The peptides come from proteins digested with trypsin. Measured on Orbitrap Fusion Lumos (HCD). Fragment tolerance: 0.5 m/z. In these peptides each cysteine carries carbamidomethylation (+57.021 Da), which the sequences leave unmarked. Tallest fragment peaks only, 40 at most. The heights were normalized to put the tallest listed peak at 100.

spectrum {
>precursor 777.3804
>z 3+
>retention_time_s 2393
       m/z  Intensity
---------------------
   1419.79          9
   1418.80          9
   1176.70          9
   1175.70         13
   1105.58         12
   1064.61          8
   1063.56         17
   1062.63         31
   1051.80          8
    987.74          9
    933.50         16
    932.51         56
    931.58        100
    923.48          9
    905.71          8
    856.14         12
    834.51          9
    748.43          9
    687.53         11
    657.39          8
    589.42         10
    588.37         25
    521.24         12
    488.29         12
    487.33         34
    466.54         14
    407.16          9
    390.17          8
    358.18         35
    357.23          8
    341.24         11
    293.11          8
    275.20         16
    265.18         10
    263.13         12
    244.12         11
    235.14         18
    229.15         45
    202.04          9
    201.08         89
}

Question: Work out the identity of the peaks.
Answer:
| m/z | ion |
|---|---|
| 931.58 | y8 |
| 201.08 | a2 |
| 932.51 | y8 13C |
| 229.15 | b2 |
| 358.18 | b3 |
| 487.33 | y4 |
| 1062.63 | y9 |
| 588.37 | y5 |
| 1063.56 | y9 13C |
| 275.20 | y2 |
| 466.54 | y8²⁺ |
| 1175.70 | y10 |
| 521.24 | b4 |
| 488.29 | y4 13C |
| 856.14 | y14²⁺ |
| 687.53 | y6 |
| 244.12 | y4²⁺ |
| 589.42 | y5 13C |
| 834.51 | y7 |
| 1419.79 | y12 13C |
| 1176.70 | y10 13C |
| 1418.80 | y12 |
| 905.71 | y15²⁺ |
| 390.17 | y3 |
| 1051.80 | y17²⁺ |

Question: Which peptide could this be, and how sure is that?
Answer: DLEYVEYDQLMPFVTPDKK, probability 0.99

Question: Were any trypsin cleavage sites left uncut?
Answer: The enzyme failed to cut after K18, giving a count of 1.